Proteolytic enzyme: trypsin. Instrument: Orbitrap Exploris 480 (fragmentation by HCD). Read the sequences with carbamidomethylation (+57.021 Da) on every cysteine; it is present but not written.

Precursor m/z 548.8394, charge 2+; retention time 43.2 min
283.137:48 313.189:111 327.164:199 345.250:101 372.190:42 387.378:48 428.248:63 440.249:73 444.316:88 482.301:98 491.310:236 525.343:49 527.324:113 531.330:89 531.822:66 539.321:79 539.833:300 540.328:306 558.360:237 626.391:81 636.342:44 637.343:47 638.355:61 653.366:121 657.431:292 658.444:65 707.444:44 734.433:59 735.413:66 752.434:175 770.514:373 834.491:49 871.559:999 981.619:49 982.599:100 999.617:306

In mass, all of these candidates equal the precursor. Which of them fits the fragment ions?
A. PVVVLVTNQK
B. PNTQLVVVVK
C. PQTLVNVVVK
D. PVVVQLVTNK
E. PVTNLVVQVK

Which one? C, PQTLVNVVVK. Matched fragment ions of the b and y series: 1 for A, 5 for B, 12 for C, 1 for D and 1 for E.

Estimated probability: 99%
Peak labels:
871.559 y(8)
770.514 y(7)
999.617 y(9)
540.328 precursor-17^2+
539.833 precursor-18^2+
657.431 y(6)
558.360 y(5)
491.310 y(9)-18^2+
327.164 b(3)
752.434 b(7)
653.366 b(6)
313.189 internal VNV
345.250 y(3)
982.599 y(9)-17
444.316 y(4)
539.321 b(5)
440.249 b(4)
735.413 b(7)-17
428.248 internal TLVN
981.619 y(9)-18
636.342 b(6)-17